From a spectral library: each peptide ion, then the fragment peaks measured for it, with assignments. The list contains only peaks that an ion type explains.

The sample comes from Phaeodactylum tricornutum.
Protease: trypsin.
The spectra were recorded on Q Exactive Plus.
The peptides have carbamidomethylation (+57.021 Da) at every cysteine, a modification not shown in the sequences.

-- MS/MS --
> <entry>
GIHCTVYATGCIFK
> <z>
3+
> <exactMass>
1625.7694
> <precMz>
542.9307
MZ | relative abundance | Ion
----- | ----- | -----
120.080 | 0.26 | imm. F
129.102 | 0.40 | y_1-H2O
130.086 | 0.10 | y_1-NH3
133.043 | 0.12 | imm. C(cam)
136.075 | 1.00 | imm. Y
143.117 | 0.13 | a_2
147.112 | 0.15 | y_1
294.180 | 0.23 | y_2
308.169 | 0.13 | b_3
319.106 | 0.12 | internal-TGC
551.237 | 0.10 | b_5-H2O
569.249 | 0.11 | b_5
624.314 | 0.20 | y_5
650.304 | 0.13 | b_6-H2O
668.314 | 0.11 | b_6
725.361 | 0.27 | y_6
959.460 | 0.09 | y_8
Confidence: 0.99

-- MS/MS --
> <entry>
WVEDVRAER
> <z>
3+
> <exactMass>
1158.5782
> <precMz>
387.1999
MZ | relative abundance | Ion
----- | ----- | -----
84.045 | 0.06 | imm. E-H2O
102.055 | 0.05 | imm. E
112.087 | 0.04 | imm. R-NH3
159.091 | 0.35 | imm. W
175.118 | 0.20 | y_1
258.159 | 0.09 | a_2
307.173 | 0.04 | y_5-NH3++
315.686 | 1.00 | y_5++
373.200 | 0.09 | y_6++
375.197 | 0.08 | y_3
428.715 | 0.09 | b_7++
437.720 | 0.14 | y_7++
456.254 | 0.04 | internal-VRAE
487.255 | 0.32 | y_8++
514.271 | 0.06 | y_4-NH3
728.364 | 0.03 | y_6-NH3
Confidence: 0.99

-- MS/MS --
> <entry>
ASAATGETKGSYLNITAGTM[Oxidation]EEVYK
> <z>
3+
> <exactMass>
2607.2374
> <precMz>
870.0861
MZ | relative abundance | Ion
----- | ----- | -----
197.128 | 0.14 | internal-IT-H2O
200.139 | 0.33 | internal-LN-CO
212.102 | 1.00 | b_3-H2O
215.139 | 0.34 | internal-IT
228.134 | 0.39 | internal-LN
230.113 | 0.53 | b_3
301.151 | 0.37 | b_4
310.173 | 0.57 | y_2
384.188 | 0.23 | b_5-H2O
402.198 | 0.23 | b_5
409.245 | 0.32 | y_3
667.332 | 0.26 | y_5
814.372 | 0.25 | y_6
851.412 | 0.12 | y_7-CH4SO
908.434 | 0.60 | y_8-CH4SO
915.422 | 0.28 | y_7
961.453 | 0.22 | b_11
972.431 | 0.87 | y_8
979.471 | 0.49 | y_9-CH4SO
1043.463 | 0.70 | y_9
1080.519 | 0.70 | y_10-CH4SO
1124.534 | 0.32 | b_12
1144.519 | 0.87 | y_10
1237.610 | 0.13 | b_13
1351.669 | 0.28 | b_14
1352.661 | 0.29 | b_14 iso1
Confidence: 0.99